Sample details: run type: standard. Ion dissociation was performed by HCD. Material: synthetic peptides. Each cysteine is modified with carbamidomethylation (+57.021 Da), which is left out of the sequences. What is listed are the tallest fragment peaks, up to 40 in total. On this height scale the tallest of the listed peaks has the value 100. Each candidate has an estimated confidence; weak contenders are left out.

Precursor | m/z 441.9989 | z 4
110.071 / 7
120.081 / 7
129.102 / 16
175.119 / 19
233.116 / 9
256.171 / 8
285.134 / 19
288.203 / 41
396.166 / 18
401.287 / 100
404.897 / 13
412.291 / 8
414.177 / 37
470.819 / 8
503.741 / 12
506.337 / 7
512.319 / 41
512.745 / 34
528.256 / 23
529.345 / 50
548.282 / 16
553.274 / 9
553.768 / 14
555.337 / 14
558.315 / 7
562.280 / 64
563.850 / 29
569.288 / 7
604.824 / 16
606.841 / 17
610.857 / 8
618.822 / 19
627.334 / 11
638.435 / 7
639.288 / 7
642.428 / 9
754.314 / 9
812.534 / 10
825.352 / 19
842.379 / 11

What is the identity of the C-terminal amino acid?
Residue: arginine (R).

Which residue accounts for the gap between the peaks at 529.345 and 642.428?
The interval measures 113.083 and matches leucine or isoleucine (L/I), residue mass 113.084.

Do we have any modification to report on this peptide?
No.

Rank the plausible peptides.
HFEPQDAKAVLQLLR
Confidence: secure
Competing matches: none

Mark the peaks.
175.119: y1 +R | 288.203: y2 +L | 401.287: y3 +L | 529.345: y4 +Q | 642.428: y5 +L | 812.534: y7 +AV | 470.819: y8²⁺ +K | 506.337: y9²⁺ +A | 563.850: y10²⁺ +D | 285.134: b2 +HF | 414.177: b3 +E | 639.288: b5 +PQ | 754.314: b6 +D | 825.352: b7 +A | 512.745: b9²⁺ +KA | 562.280: b10²⁺ +V | 618.822: b11²⁺ +L | 512.319: y4-NH3 | 555.337: y10-NH3²⁺ | 396.166: b3-H2O | 503.741: b9-H2O²⁺ | 553.274: b10-H2O²⁺ | 553.768: b10-NH3²⁺ | 412.291: internal KAVL | 110.071: Imm-H | 120.081: Imm-F

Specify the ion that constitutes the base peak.
The peak at m/z 401.287 comes from y3, that is, the last 3 residues (LLR), charge 1+.

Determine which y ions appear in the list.
y1, y2, y3, y4, y5, y7, y8, y9 and y10.

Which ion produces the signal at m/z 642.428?
m/z 642.428 = y5; the last 5 residues (LQLLR), charge 1+.

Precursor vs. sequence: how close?
Expected m/z 441.9993; deviation -1.0 ppm.